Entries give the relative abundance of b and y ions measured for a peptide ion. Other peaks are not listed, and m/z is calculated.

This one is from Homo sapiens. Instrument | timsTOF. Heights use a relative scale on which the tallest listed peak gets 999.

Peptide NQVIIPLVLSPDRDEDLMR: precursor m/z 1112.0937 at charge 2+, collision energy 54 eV
342.177 636 b3
419.243 704 y3
534.270 409 y4
568.345 272 b5
663.313 999 y5
877.551 693 b8
990.635 601 b9

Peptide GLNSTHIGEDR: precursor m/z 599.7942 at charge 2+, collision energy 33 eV
290.146 147 y2
419.188 363 y3
473.235 238 b5
476.210 719 y4
589.294 999 y5
610.294 685 b6
726.353 419 y6
780.400 678 b8
827.401 412 y7
909.442 412 b9
914.433 391 y8
1024.469 510 b10
1028.476 803 y9

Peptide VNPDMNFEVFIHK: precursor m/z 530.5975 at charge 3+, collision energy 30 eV
284.172 483 y2
397.256 608 y3
544.324 533 y4
582.797 999 y9^2+
643.393 433 y5
688.837 816 y11^2+
772.435 300 y6
818.350 92 b7
919.504 524 y7
1033.547 408 y8
1164.587 441 y9

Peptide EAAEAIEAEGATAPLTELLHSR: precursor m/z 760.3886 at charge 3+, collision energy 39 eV
201.087 446 b2
262.151 260 y2
272.124 279 b3
401.167 214 b4
428.238 297 y7^2+
472.204 423 b5
512.294 242 y4
533.306 386 y9^2+
568.825 414 y10^2+
585.288 390 b6
619.349 437 y11^2+
625.378 223 y5
654.867 479 y12^2+
683.378 469 y13^2+
714.330 330 b7
747.899 283 y14^2+
754.421 553 y6
847.939 455 y16^2+
855.468 149 y7
904.481 451 y17^2+
940.000 56 y18^2+
968.552 121 y8
971.432 88 b10
1009.508 51 b20^2+
1040.039 428 y20^2+
1065.605 999 y9
1136.642 428 y10
1237.690 246 y11